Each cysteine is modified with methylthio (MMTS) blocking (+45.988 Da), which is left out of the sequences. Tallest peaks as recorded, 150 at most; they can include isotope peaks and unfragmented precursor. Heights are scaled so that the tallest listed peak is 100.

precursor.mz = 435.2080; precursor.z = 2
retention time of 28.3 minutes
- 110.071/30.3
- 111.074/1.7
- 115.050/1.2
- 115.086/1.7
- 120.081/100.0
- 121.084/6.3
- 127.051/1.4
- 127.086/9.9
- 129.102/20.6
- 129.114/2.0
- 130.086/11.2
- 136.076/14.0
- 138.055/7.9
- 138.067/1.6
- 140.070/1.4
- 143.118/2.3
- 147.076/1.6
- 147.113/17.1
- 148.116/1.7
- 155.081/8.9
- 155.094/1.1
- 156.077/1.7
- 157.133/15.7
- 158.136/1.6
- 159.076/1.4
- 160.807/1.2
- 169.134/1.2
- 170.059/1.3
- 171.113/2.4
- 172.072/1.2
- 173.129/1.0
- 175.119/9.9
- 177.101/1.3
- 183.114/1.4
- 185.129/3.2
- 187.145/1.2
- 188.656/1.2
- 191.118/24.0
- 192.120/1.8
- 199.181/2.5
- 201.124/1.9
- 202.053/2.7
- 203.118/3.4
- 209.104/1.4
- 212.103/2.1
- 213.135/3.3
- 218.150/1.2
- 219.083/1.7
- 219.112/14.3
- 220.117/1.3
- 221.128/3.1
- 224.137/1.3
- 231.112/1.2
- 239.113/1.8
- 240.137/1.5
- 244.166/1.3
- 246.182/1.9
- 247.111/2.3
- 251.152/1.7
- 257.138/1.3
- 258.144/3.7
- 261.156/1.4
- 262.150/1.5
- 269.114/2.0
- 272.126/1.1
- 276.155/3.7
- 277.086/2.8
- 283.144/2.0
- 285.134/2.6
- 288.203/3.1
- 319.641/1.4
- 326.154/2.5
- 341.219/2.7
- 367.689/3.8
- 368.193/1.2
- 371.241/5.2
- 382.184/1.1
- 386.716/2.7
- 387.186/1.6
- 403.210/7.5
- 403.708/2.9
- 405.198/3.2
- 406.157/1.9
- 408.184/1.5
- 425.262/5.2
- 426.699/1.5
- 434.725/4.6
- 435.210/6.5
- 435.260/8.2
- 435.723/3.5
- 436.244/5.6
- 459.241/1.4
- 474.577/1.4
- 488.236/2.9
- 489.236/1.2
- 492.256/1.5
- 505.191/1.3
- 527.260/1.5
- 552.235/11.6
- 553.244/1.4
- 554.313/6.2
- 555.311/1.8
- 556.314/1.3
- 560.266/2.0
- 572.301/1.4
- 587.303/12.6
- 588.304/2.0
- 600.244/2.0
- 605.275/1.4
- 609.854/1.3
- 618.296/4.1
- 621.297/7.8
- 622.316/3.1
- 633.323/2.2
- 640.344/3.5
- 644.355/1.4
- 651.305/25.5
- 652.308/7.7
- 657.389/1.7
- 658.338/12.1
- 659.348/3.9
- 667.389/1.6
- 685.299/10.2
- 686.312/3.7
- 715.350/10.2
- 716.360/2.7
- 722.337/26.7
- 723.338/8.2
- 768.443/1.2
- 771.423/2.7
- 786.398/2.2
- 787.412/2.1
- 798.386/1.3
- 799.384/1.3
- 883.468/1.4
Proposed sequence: FAVM(ox)EEK
Reliability: 99%
Close rivals: n/a
PTMs: oxidation on M4 | Elemental formula: C38H60N8O13S | Monoisotopic mass: 868.4001 Da | Source protein: Cytochrome P450 4V2 (Cyp4v2, A2RRT9) | Organism: Rattus norvegicus | Order taken from the database: none
Peak annotations: imm F at 120.081, imm F 13C at 121.084, y1-H2O at 129.102, y1-NH3 at 130.086, internal AV-CO at 143.118, y1 at 147.113, y1 13C at 148.116, internal AV at 171.113, a2 at 191.118, a2 13C at 192.120, b2 at 219.112, b2 13C at 220.117, internal VM(ox) at 247.111, y2-H2O at 258.144, y2 at 276.155, internal M(ox)E at 277.086, y5^2 at 326.154, y3-H2O at 387.186, precursor-CH4SO^2 at 403.210, precursor-CH4SO^2 13C at 403.708, y3 at 405.198, precursor-NH3^2 at 426.699, y4-CH4SO at 488.236, y4-CH4SO 13C at 489.236, y4 at 552.235, y4 13C at 553.244, y5-CH4SO at 587.303, y5-CH4SO 13C at 588.304, y5 at 651.305, y5 13C at 652.308, y6-CH4SO at 658.338, y6 at 722.337, y6 13C at 723.338

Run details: Sampled organism(s): Rattus norvegicus. Sample details: strain: BXH6 recombinant inbred; material: liver; genotype: Tuft1 nonsense mutant. Digestion protease: trypsin. Mass spectrometer Orbitrap Exploris 480, fragmentation HCD.